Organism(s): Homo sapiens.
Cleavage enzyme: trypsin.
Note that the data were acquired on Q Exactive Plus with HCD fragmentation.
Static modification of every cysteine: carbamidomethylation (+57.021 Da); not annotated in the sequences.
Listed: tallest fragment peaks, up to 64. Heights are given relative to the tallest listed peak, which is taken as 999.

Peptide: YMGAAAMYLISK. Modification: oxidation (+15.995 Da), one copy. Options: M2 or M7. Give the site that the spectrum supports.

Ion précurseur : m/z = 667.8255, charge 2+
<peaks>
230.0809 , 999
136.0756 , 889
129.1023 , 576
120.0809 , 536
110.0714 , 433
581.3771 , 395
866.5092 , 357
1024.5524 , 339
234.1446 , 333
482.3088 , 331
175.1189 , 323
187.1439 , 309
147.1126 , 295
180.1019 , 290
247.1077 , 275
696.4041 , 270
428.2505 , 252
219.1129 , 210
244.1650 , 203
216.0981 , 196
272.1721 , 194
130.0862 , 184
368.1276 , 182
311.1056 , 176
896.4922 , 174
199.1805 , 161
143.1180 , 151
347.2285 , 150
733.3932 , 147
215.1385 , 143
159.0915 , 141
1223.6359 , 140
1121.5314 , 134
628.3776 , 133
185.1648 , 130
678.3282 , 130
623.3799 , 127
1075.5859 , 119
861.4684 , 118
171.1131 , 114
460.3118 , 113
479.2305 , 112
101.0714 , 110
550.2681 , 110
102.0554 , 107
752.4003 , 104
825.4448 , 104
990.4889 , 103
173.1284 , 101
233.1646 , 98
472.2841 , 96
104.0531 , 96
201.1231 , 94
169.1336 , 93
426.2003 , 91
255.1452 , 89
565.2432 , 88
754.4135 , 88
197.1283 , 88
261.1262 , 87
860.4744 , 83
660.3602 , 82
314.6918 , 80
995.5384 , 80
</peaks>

The residue carrying it is M2: YM(+15.99)GAAAMYLISK. Fits M2, not M7: b2 at 311.1056, b3 at 368.1276 and y10 at 1024.5524.

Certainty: confident
Identified fragments:
- imm(M), 104.0531
- y1-18, 129.1023
- y1-17, 130.0862
- imm(Y), 136.0756
- y1, 147.1126
- y2, 234.1446
- b2-64, 247.1077
- b2, 311.1056
- y3, 347.2285
- b3, 368.1276
- y4, 460.3118
- internal AMYL, 479.2305
- y5, 623.3799
- y6, 754.4135
- y7, 825.4448
- y8, 896.4922
- y10, 1024.5524